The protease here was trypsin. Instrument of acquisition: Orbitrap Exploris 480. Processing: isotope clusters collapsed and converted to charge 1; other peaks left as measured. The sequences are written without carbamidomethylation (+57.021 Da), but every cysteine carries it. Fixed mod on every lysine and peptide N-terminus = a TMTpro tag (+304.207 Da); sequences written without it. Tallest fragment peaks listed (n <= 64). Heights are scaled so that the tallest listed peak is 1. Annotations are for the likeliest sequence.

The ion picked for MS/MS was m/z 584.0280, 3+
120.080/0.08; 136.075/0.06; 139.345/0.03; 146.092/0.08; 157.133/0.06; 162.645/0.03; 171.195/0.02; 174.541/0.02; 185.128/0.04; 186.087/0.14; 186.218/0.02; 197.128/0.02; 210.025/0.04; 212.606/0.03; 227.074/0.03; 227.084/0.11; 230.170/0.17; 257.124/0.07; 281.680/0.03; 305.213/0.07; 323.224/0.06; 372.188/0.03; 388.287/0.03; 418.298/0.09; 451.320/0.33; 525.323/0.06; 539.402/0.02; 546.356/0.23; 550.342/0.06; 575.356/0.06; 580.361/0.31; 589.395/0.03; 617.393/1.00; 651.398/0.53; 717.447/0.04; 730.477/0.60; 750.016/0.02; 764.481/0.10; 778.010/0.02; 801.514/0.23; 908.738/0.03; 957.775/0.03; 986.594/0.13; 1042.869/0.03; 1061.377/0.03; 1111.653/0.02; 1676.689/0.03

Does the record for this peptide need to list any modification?
No, there is none to report.

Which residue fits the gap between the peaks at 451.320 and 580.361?
Gap of 129.041 observed, consistent with residue mass 129.043 for glutamate (E).

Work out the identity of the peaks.
157.133  int(AI-CO)
185.128  int(AI)
186.087  int(GQ)
257.124  int(AGQ)
281.680  y(2)-H2O++
305.213  tag ion
418.298  b(1)
451.320  y(1)
546.356  b(2)
580.361  y(2)
589.395  a(3)
617.393  b(3)
651.398  y(3)
730.477  b(4)
764.481  y(4)
801.514  b(5)
986.594  b(7)

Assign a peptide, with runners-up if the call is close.
LQAIAGQLAEK [secure]

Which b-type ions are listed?
b1, b2, b3, b4, b5 and b7.

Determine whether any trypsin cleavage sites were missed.
None were missed.